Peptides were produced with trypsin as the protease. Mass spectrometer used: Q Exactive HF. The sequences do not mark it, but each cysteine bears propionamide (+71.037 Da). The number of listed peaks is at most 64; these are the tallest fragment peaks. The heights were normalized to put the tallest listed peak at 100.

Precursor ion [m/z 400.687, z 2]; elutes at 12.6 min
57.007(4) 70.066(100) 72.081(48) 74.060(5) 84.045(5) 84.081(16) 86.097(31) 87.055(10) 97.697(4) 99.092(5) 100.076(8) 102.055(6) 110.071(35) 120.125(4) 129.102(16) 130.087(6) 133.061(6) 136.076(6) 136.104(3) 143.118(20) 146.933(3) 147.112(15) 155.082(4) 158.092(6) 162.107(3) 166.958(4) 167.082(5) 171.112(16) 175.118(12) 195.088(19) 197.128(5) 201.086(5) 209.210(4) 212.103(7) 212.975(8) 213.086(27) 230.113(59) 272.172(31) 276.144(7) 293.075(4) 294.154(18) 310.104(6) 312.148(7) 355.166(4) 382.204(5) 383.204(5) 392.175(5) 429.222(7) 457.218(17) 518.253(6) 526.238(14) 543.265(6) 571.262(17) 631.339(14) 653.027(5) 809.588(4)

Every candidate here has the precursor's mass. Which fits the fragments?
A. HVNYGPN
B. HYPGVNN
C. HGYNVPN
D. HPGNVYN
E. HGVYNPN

E fits best.

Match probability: 95%
What each peak is: [(133.061, "y1"), (230.113, "y2"), (195.088, "b2"), (294.154, "b3"), (457.218, "b4"), (571.262, "b5"), (212.103, "y2-H2O"), (213.086, "y2-NH3"), (276.144, "b3-H2O"), (429.222, "a4"), (543.265, "a5"), (392.175, "precursor-NH3(2+)"), (70.066, "immonium P"), (72.081, "immonium V"), (87.055, "immonium N"), (110.071, "immonium H"), (136.076, "immonium Y")]